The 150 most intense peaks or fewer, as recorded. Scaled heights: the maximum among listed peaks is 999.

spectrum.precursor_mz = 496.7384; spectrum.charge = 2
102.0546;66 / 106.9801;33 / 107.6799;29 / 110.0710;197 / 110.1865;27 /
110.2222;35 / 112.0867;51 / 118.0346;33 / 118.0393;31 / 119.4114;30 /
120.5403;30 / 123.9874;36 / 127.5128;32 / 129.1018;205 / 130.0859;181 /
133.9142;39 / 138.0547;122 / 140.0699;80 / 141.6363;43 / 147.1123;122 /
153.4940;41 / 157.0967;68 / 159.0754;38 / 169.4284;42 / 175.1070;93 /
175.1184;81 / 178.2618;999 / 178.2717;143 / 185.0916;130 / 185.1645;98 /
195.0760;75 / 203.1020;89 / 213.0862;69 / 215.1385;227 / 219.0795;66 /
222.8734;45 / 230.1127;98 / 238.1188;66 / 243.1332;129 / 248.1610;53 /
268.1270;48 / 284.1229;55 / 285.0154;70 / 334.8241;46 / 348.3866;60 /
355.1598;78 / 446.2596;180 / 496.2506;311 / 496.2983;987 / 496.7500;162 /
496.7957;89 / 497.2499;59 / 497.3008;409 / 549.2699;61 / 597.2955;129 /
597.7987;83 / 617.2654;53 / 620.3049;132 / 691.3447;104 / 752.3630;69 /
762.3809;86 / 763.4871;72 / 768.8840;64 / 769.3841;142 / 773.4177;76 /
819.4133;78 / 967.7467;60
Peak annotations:
- 102.0546: a1
- 129.1018: y1-H2O
- 130.0859: y1-NH3
- 147.1123: y1
- 203.1020: a2
- 213.0862: b2-H2O
- 284.1229: b3-H2O
- 355.1598: b4-H2O
- 549.2699: y4
- 620.3049: y5
- 691.3447: y6
- 762.3809: y7
Candidates:
1) ETAAAC[Propionamide]VEK: 0.40
Neutral mass: 991.462 Da

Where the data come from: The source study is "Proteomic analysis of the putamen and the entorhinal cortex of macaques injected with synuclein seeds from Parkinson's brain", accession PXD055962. Putamen and entorhinal cortex patches lysed in RIPA; 5 µg protein short SDS-PAGE, in-gel trypsin digestion, peptide extraction; label-free LC-MS/MS on Orbitrap Fusion Lumos. Conditions of this sample: organism: Papio (baboon). Enzymatic digestion was performed using trypsin. Instrument = Orbitrap Fusion Lumos; fragmentation = HCD.